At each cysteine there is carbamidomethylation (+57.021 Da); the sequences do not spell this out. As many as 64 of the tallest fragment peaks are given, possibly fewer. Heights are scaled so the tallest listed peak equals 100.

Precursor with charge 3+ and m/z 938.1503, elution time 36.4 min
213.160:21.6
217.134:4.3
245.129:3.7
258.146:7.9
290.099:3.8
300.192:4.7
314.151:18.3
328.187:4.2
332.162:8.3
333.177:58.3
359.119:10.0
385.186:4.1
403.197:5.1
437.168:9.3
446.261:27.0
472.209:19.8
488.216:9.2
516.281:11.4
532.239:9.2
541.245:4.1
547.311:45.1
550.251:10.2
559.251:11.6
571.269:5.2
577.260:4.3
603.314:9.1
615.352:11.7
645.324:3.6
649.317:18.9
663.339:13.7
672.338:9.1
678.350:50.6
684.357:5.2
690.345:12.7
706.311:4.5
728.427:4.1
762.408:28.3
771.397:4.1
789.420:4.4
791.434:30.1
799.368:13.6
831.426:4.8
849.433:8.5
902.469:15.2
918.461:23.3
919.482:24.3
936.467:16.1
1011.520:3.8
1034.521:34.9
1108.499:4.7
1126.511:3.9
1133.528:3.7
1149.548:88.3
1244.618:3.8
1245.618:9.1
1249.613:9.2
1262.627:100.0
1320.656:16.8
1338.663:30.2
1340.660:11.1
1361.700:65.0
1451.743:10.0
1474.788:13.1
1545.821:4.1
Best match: LVSSDFISSPFSAIVIDDQIMTIGEK 0.99
Precursor mass error: +1.4 ppm; Intensity explained: 80%; Observed mass: 2811.429 Da
Peak identities:
213.160:21.6 b2+
217.134:4.3 int. PF-CO
245.129:3.7 int. PF
258.146:7.9 y2-H2O+
290.099:3.8 int. SSD
300.192:4.7 b3+
314.151:18.3 int. SPF-H2O
328.187:4.2 int. VID
332.162:8.3 int. SPF
333.177:58.3 y3+
359.119:10.0 int. DDQ
385.186:4.1 ?
403.197:5.1 int. PFSA
437.168:9.3 int. SSDF
446.261:27.0 y4+
472.209:19.8 ?
488.216:9.2 int. DQIM
516.281:11.4 int. PFSAI
532.239:9.2 ?
541.245:4.1 ?
547.311:45.1 y5+
550.251:10.2 ?
559.251:11.6 ?
571.269:5.2 ?
577.260:4.3 ?
603.314:9.1 ?
615.352:11.7 int. PFSAIV
645.324:3.6 ?
649.317:18.9 b6+
663.339:13.7 ?
672.338:9.1 ?
678.350:50.6 y6+
684.357:5.2 ?
690.345:12.7 ?
706.311:4.5 ?
728.427:4.1 ?
762.408:28.3 b7+
771.397:4.1 ?
789.420:4.4 ?
791.434:30.1 y7+
799.368:13.6 ?
831.426:4.8 b8-H2O+
849.433:8.5 b8+
902.469:15.2 y8-NH3+
918.461:23.3 b9-H2O+
919.482:24.3 ?
936.467:16.1 b9+
1011.520:3.8 ?
1034.521:34.9 y9+
1108.499:4.7 ?
1126.511:3.9 ?
1133.528:3.7 ?
1149.548:88.3 y10+
1244.618:3.8 y11-H2O+
1245.618:9.1 ?
1249.613:9.2 b12-H2O+
1262.627:100.0 y11+
1320.656:16.8 b13-H2O+
1338.663:30.2 b13+
1340.660:11.1 ?
1361.700:65.0 y12+
1451.743:10.0 b14+
1474.788:13.1 y13+
1545.821:4.1 y14+

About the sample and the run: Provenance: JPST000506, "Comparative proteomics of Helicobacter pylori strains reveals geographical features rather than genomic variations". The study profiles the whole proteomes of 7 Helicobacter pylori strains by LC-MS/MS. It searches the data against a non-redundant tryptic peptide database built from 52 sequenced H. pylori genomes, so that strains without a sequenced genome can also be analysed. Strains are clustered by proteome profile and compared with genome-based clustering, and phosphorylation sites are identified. Recorded for this sample: organism: Helicobacter pylori. Protease for the digest: trypsin.